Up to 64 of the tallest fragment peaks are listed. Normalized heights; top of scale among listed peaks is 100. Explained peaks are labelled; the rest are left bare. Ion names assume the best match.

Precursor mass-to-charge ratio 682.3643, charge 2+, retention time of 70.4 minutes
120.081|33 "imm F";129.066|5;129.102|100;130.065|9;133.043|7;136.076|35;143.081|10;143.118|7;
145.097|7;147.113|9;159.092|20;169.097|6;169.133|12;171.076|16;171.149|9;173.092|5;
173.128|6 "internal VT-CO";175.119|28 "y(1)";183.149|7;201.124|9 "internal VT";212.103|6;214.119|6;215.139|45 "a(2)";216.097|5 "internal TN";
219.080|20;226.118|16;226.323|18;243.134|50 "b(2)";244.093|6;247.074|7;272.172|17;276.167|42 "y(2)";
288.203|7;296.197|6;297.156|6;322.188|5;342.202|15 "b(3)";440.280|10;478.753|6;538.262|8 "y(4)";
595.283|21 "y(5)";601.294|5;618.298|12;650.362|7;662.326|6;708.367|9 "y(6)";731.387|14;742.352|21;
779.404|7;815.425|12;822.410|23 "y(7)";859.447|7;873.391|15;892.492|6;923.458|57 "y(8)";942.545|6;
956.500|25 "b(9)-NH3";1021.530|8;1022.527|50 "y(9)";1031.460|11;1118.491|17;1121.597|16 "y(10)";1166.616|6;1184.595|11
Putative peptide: ELVVTNLGFDTR (99%)
Chemical formula: C60H98N16O20
Theoretical neutral mass: 1362.7143 Da
Precursor mass error: -0.2 ppm
Share of listed intensity explained: 44%
From protein: ATP-dependent 6-phosphofructokinase, platelet type (Pfkp, P47860)
Location: 290-301
Stretches of unproven order: E1-L2, F9-D10
Likely co-fragmented peptide: DMSGTMGFSEFR/2 at m/z 682.78, with 247.074 [b(2)], 322.188 [y(2)], 742.352 [y(6)], 873.391 [y(7)], 1031.460 [y(9)], 1118.491 [y(10)]

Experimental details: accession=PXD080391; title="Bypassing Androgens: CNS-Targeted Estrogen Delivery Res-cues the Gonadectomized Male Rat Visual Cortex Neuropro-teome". Organism(s): Rattus norvegicus. Sample conditions: strain: Brown Norway; material: visual cortex; treatment: orchiectomy. Digestion: trypsin. Mass spectrometer used: Orbitrap Exploris 480.